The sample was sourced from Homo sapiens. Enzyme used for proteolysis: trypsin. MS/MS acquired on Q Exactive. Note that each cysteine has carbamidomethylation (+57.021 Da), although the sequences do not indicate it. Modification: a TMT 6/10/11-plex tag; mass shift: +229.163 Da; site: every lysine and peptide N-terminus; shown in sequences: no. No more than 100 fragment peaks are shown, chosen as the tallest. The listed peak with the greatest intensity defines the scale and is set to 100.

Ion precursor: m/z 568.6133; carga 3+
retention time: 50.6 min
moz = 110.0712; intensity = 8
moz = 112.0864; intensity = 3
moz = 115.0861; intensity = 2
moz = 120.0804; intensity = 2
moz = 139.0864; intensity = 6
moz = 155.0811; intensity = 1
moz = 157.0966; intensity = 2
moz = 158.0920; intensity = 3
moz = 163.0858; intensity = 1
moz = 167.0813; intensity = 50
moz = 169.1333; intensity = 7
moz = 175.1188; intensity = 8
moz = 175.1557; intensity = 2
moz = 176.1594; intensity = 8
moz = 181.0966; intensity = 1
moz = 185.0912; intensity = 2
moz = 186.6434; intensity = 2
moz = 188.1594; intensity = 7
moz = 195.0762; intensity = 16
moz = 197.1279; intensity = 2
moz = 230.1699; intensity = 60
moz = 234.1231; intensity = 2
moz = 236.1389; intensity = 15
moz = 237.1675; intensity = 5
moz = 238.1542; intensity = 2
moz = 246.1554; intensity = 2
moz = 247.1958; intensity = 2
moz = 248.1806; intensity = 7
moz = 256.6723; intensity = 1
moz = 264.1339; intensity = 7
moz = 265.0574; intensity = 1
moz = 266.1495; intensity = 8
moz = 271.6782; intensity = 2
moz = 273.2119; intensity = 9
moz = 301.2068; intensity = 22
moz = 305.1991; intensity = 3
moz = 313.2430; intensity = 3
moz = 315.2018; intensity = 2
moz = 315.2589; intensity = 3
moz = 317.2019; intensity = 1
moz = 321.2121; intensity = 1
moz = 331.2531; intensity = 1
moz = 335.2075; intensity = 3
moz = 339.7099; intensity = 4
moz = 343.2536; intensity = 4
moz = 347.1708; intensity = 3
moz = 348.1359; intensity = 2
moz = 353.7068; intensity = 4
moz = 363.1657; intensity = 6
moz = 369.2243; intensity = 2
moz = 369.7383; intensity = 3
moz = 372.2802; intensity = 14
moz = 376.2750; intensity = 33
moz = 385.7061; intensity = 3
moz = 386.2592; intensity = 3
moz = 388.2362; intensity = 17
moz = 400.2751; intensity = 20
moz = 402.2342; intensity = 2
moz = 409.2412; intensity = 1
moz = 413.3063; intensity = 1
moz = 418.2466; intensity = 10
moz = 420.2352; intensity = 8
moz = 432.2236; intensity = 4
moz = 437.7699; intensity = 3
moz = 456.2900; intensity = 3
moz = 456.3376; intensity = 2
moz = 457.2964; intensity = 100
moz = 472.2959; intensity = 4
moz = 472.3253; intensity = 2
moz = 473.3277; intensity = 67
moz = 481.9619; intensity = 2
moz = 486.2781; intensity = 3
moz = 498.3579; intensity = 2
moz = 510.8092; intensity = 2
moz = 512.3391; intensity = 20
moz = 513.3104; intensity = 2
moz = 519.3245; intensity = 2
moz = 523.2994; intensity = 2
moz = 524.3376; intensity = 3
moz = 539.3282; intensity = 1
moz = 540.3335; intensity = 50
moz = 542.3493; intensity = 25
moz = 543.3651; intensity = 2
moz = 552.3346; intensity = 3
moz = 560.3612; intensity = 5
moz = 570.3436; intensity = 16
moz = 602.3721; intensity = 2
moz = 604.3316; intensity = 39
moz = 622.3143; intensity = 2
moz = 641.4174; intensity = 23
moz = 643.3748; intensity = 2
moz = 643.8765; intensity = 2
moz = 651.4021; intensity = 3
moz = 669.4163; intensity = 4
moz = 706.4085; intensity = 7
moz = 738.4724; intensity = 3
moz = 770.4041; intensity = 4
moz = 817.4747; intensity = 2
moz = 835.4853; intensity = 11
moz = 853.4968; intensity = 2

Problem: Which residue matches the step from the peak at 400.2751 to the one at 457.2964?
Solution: The gap equals 57.0213 and corresponds to glycine (G), which has a residue mass of 57.0215.

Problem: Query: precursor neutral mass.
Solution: 1702.818 Da. Working: subtract the proton mass 1.00728 from the m/z, then multiply by 3.

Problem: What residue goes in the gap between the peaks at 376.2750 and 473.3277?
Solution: The spacing comes out at 97.0527. That corresponds to proline (P), residue mass 97.0528.

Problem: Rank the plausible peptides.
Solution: AVGM[Oxidation]PS[Phospho]PVS[Phospho]PK - very high

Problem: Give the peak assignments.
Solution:
mz,ion
457.2964,b3
473.3277,y2
230.1699,intact tag
540.3335,b4-CH4SO
604.3316,b4
376.2750,y1
542.3493,y3-H3PO4
641.4174,y4-H3PO4
301.2068,b1
400.2751,b2
372.2802,a2
273.2119,a1
169.1333,int. PV-CO
237.1675,y2^2+
770.4041,b6-H3PO4
738.4724,y5-H3PO4
369.7383,y5-H3PO4^2+
197.1279,int. PV
157.0966,int. VG
271.6782,y3-H3PO4^2+
622.3143,y3-H2O
265.0574,int. PS[Phospho]
321.2121,y4-H3PO4^2+

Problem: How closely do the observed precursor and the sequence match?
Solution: Using the theoretical m/z of 568.6130, one obtains an error of +0.5 ppm.